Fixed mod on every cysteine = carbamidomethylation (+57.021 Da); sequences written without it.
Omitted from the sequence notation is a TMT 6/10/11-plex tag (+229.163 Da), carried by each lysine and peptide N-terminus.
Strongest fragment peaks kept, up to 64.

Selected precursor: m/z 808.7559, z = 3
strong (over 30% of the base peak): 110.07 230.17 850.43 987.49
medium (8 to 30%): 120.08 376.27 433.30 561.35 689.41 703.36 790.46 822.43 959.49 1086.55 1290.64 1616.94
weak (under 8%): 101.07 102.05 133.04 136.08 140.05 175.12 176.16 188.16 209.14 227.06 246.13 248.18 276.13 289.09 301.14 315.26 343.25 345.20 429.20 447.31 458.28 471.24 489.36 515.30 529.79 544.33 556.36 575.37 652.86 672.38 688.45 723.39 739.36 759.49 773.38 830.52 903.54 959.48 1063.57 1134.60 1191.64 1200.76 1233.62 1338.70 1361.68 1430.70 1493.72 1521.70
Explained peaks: immonium Q at 101.07 | immonium H at 110.07 | immonium F at 120.08 | immonium C(cam) at 133.04 | tag ion at 230.17 | FGA internal at 276.13 | GAC internal at 289.09 | a1 at 315.26 | b1 at 343.25 | y1 at 376.27 | y2 at 433.30 | b2 at 458.28 | b3 at 515.30 | y3-NH3 at 544.33 | y3 at 561.35 | y4-NH3 at 672.38 | y4 at 689.41 | b5 at 703.36 | y5 at 790.46 | a6 at 822.43 | b6 at 850.43 | y6 at 903.54 | a7 at 959.49 | b7 at 987.49 | y7 at 1063.57 | b8 at 1086.55 | y8 at 1134.60 | y9 at 1191.64 | b9 at 1233.62 | b10 at 1290.64 | y10 at 1338.70 | b11 at 1361.68 | a12 at 1493.72 | b12 at 1521.70
Top hit: LDGMGFHVFGACLTQQGK
Confidence: 0.99
Molecular formula: C102[13C]8H172N26[15N]2O29S2 | Calculated monoisotopic mass: 2423.2496 Da

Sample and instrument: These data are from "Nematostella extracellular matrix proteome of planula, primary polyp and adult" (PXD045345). The specimen is from Nematostella vectensis. Sample conditions: material: decellularized mesoglea (extracellular matrix). The protease here was trypsin. Analysis was carried out on Q Exactive.